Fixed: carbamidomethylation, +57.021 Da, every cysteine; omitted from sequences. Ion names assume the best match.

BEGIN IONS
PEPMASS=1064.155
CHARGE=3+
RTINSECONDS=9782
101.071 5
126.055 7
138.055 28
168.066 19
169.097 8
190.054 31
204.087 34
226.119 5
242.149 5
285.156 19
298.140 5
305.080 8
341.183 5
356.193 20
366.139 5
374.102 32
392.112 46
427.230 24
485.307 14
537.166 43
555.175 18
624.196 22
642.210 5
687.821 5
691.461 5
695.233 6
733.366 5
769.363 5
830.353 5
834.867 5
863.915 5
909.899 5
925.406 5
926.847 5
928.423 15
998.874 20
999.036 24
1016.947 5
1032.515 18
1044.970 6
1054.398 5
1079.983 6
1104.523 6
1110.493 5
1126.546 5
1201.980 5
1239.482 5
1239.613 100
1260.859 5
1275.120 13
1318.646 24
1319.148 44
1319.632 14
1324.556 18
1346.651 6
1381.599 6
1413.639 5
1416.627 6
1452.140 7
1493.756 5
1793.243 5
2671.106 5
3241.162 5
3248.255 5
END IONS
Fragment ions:
ion	m/z
y4	485.31
y19^2	1032.52
y21^2	1126.55
y23^2	1239.61
y24^2	1275.12
y25^2	1318.65
b1	190.05
b2	305.08
b3	392.11
b4	555.18
b5	642.21
b3-H2O	374.10
b4-H2O	537.17
b5-H2O	624.20
b6-H2O	695.23
int(AP)	169.10
int(LQ)	242.15
int(APE)	298.14
immonium Q	101.07
y25^2 iso1	1319.15
Candidates:
#1 [+42.0106]-M[+15.9949]DSYSAPESTPSASSRPEDYFIGATPLQK	90%
Formula: C138H208N34O51S
Calculated monoisotopic mass: 3189.4448 Da
Cleavages seen: 9 of 28
Source protein: Centromere protein L (CENPL, Q8N0S6)
Protein's organism: Homo sapiens
Observed mass: 3189.443 Da

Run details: The analysed material came from Homo sapiens. Conditions of this sample: material: cells; strain: 143B.TK- and its rho0 derivative (mixed); method: SILAC labelling, Q Exactive; silac mix: rho0 cells versus parental 143B.TK- cells. Peptides were generated by digestion with trypsin. Fragmentation mode: HCD.